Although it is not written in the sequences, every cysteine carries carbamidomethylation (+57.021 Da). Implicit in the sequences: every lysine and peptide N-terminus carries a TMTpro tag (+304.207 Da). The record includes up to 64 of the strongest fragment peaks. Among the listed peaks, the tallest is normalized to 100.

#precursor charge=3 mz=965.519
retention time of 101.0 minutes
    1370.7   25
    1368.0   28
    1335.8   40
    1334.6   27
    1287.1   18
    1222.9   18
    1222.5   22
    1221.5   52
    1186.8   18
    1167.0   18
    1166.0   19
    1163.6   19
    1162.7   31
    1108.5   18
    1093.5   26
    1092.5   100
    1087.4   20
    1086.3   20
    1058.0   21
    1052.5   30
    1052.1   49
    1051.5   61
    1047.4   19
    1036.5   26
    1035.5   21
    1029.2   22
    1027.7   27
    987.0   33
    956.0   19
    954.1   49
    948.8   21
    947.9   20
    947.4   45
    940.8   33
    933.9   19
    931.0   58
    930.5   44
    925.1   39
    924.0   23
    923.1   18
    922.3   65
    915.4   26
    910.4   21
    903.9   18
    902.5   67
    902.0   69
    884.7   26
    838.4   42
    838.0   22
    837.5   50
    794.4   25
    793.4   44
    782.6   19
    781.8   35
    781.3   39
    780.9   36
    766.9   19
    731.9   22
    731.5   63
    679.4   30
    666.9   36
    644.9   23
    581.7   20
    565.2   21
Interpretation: ELYLSHN[Deamidated]GIEVIEGLENNNK 0.95
PTMs: deamidation on N7 | Chemical formula: C115[13C]14H206N28[15N]4O42 | Monoisotopic mass: 2893.5318 Da | Intensity explained: 45% | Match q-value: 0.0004 | Precursor neutral mass: 2893.535 Da
Peak labels: 1092.5 is y7+ | 902.0 is b13++ | 922.3 is y5+ | 731.5 is b10++ | 1051.5 is b16++ | 931.0 is b14++ | 1221.5 is y8+ | 837.5 is b12++ | 793.4 is y4+ | 781.3 is b11++ | 666.9 is b9++ | 987.0 is b15++ | 679.4 is y3+ | 1334.6 is y9+ | 1093.5 is y7+ 13C | 1036.5 is y16++ | 794.4 is y4+ 13C | 910.4 is b5+ | 565.2 is y2+ | 1035.5 is y6+ | 581.7 is b7++ | 1108.5 is b17++ | 923.1 is y5+ 13C

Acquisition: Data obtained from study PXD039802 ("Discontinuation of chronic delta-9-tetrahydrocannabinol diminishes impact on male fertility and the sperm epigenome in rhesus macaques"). Organism of origin: Macaca mulatta. Protein cleavage by trypsin. Instrument for these spectra: Orbitrap Fusion. MS2 resolution: low (0.5 m/z tolerance).